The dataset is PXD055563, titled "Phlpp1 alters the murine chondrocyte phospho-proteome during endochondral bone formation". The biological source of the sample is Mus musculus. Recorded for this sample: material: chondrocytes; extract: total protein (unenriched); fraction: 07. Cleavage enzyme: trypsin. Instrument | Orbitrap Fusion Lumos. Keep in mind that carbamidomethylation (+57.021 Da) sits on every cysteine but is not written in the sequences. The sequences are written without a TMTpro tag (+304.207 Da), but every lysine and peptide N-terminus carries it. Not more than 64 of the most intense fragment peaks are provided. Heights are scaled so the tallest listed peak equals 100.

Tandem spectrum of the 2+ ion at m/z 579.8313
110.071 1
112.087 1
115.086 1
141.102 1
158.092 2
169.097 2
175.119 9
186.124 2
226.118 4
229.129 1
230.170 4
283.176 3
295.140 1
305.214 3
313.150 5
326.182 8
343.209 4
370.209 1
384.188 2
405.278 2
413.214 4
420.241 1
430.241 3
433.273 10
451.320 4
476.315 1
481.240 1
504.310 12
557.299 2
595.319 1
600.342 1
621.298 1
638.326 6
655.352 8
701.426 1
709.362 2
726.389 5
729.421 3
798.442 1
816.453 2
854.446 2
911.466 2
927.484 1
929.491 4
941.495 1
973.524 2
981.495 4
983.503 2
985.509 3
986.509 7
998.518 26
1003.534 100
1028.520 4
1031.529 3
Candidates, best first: {"AGAGAPPSAR": "low", "AAGGAPSPAR": "very low", "AAGGAPPSAR": "very low"}
Peak assignments for the leading candidate:
110.071 1 unknown
112.087 1 imm. R-NH3
115.086 1 unknown
141.102 1 unknown
158.092 2 y1-NH3+
169.097 2 unknown
175.119 9 y1+
186.124 2 unknown
226.118 4 int. GAP
229.129 1 y2-NH3+
230.170 4 unknown
283.176 3 unknown
295.140 1 unknown
305.214 3 intact tag
313.150 5 unknown
326.182 8 unknown
343.209 4 unknown
370.209 1 unknown
384.188 2 unknown
405.278 2 a2+
413.214 4 y4-NH3+
420.241 1 unknown
430.241 3 y4+
433.273 10 b2+
451.320 4 unknown
476.315 1 a3+
481.240 1 unknown
504.310 12 b3+
557.299 2 unknown
595.319 1 unknown
600.342 1 unknown
621.298 1 unknown
638.326 6 y7-NH3+
655.352 8 y7+
701.426 1 a6+
709.362 2 y8-NH3+
726.389 5 y8+
729.421 3 b6+
798.442 1 unknown
816.453 2 unknown
854.446 2 unknown
911.466 2 unknown
927.484 1 unknown
929.491 4 unknown
941.495 1 unknown
973.524 2 unknown
981.495 4 unknown
983.503 2 unknown
985.509 3 unknown
986.509 7 unknown
998.518 26 unknown
1003.534 100 unknown
1028.520 4 unknown
1031.529 3 unknown